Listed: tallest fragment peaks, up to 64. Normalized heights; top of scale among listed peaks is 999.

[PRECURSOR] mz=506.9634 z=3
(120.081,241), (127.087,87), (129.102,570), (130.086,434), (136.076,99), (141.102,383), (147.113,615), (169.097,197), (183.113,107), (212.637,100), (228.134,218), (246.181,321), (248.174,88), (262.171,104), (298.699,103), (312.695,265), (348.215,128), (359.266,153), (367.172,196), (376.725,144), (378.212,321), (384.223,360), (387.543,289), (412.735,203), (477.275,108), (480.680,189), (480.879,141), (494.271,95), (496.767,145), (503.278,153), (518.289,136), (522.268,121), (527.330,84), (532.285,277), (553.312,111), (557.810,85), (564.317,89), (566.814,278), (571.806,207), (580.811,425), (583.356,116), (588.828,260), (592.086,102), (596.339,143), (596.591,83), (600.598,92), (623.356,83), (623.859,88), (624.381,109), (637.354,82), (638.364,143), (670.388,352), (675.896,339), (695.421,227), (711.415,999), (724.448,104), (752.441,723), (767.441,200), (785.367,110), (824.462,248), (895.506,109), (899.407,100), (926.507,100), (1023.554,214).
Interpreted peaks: y1-H2O 129.102; y1-NH3 130.086; a2 141.102; y1 147.113; b2 169.097; b4++ 212.637; y2 246.181; b5++ 262.171; b6++ 312.695; b7++ 348.215; y3 359.266; b8++ 376.725; y7++ 384.223; y8++ 412.735; b11-H2O++ 503.278; internal-PSSHL 522.268; b12-H2O++ 571.806; b12++ 580.811; y5 583.356; b6 624.381; b13++ 637.354; y6 670.388; y13++ 675.896; b7 695.421; y14++ 711.415; a8 724.448; b8 752.441; y7 767.441; y8 824.462; y9 895.506; b11 1023.554
Peptide: PAVRVTAGPSSHLVK - high, 99%
PTMs: none
Explained intensity: 64%
Bond coverage: 13 of 14
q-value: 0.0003
Residues whose order the peaks leave open: V3-R4

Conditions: Taxonomy: Trichoplusia ni. The sample: strain: High Five cells; material: purified recombinant human UBR4/KCMF1/CALM1 complex with copurified insect proteins; extract: HisTrap affinity and size-exclusion purification. The proteins underwent trypsin digestion. Instrument and fragmentation method: Orbitrap Exploris 480, HCD.